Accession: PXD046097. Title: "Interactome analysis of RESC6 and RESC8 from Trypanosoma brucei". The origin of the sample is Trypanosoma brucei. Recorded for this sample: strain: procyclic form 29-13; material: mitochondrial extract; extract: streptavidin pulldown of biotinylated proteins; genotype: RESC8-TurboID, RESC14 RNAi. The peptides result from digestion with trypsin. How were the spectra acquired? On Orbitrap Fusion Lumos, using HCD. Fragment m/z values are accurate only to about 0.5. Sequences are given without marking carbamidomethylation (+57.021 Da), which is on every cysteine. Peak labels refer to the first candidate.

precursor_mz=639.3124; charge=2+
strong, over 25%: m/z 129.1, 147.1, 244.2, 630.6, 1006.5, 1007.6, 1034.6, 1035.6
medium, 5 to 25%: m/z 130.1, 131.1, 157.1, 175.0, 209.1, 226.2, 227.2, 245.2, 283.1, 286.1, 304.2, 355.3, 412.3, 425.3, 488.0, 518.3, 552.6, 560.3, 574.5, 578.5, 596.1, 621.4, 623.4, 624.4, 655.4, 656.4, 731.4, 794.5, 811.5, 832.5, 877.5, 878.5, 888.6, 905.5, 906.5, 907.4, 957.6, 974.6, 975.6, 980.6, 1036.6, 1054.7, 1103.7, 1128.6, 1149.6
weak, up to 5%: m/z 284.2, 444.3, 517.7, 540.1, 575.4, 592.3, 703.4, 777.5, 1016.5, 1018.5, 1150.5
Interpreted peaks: y2 (244.2), y6 (655.4), y7 (811.5), y8 (974.6), y8++ (488.0), y9++ (552.6), y10++ (596.1), b2 (175.0), b3 (304.2), b5 (623.4), b7 (777.5), b8 (905.5), b9 (1034.6), y1-H2O (129.1), y2-H2O (226.2), y3-H2O (355.3), y7-NH3 (794.5), y8-NH3 (957.6), b2-H2O (157.1), b3-H2O (286.1), b6-NH3 (703.4), b8-NH3 (888.6), b9-H2O (1016.5), a8 (877.5), y1 or a2 (147.1), precursor-H2O++ (630.6), b5 M+1 (624.4), y6 M+1 (656.4), b8 M+1 (906.5), y8 M+1 (975.6), b9 M+1 (1035.6)
ID: SSEYRPGQEPK (confidence 99%)
Modified residues: none
Elemental formula: C54H84N16O20
Precursor mass error: +4.3 ppm
Explained intensity: 68%
Cleavages seen: 8 of 10
Species: Trypanosoma brucei